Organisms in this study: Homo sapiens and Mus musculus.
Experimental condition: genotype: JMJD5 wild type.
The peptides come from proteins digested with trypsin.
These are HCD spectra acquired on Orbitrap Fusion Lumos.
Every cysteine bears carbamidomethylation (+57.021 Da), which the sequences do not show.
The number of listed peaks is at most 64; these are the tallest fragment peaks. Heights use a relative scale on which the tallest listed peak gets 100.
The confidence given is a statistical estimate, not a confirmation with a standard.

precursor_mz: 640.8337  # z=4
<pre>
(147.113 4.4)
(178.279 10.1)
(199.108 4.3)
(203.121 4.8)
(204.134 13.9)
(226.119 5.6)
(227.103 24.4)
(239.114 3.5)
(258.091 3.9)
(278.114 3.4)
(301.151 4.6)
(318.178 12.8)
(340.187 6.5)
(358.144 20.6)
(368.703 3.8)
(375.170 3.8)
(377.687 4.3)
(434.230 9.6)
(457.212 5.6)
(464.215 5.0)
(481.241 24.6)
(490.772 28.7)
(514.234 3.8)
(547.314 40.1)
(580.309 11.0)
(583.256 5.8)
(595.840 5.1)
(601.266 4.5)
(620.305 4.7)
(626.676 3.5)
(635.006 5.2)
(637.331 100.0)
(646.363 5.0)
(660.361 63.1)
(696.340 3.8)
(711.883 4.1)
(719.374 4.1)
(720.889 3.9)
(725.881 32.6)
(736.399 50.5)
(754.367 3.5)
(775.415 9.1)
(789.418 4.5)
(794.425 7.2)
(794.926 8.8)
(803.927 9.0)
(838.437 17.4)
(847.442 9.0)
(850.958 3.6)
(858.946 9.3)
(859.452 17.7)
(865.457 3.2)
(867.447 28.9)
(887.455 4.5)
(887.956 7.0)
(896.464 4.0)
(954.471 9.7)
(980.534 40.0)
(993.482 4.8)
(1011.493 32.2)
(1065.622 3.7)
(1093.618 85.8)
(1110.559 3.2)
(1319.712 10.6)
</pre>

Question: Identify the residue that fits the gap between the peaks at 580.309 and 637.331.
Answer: They sit 57.022 apart, and that matches glycine (G) (residue mass 57.021).

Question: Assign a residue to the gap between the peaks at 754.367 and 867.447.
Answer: Peak-to-peak difference 113.080; matches leucine or isoleucine (L/I), residue mass 113.084.

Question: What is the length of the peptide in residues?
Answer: 23 residues.

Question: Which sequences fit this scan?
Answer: {"THLRDMIILPEMVGSMVGVYNGK": "very strong"}

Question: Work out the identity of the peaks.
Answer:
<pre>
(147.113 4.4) y1
(178.279 10.1) n/a
(199.108 4.3) int. PE-CO
(203.121 4.8) n/a
(204.134 13.9) y2
(226.119 5.6) n/a
(227.103 24.4) int. PE
(239.114 3.5) b2
(258.091 3.9) n/a
(278.114 3.4) int. YN
(301.151 4.6) y3-NH3
(318.178 12.8) y3
(340.187 6.5) int. LPE
(358.144 20.6) int. PEM
(368.703 3.8) y7++
(375.170 3.8) int. MVGS
(377.687 4.3) b6++
(434.230 9.6) b7++
(457.212 5.6) int. PEMV
(464.215 5.0) y4-NH3
(481.241 24.6) y4
(490.772 28.7) b8++
(514.234 3.8) int. PEMVG
(547.314 40.1) b9++
(580.309 11.0) y5
(583.256 5.8) n/a
(595.840 5.1) b10++
(601.266 4.5) int. PEMVGS
(620.305 4.7) y6-NH3
(626.676 3.5) n/a
(635.006 5.2) n/a
(637.331 100.0) y6
(646.363 5.0) n/a
(660.361 63.1) b11++
(696.340 3.8) n/a
(711.883 4.1) n/a
(719.374 4.1) y7-NH3
(720.889 3.9) n/a
(725.881 32.6) b12++
(736.399 50.5) y7
(754.367 3.5) b6
(775.415 9.1) b13++
(789.418 4.5) n/a
(794.425 7.2) n/a
(794.926 8.8) b14-H2O++
(803.927 9.0) b14++
(838.437 17.4) b15-H2O++
(847.442 9.0) b15++
(850.958 3.6) n/a
(858.946 9.3) n/a
(859.452 17.7) n/a
(865.457 3.2) n/a
(867.447 28.9) b7
(887.455 4.5) n/a
(887.956 7.0) n/a
(896.464 4.0) n/a
(954.471 9.7) y9
(980.534 40.0) b8
(993.482 4.8) y10-H2O
(1011.493 32.2) y10
(1065.622 3.7) a9
(1093.618 85.8) b9
(1110.559 3.2) y11
(1319.712 10.6) b11
</pre>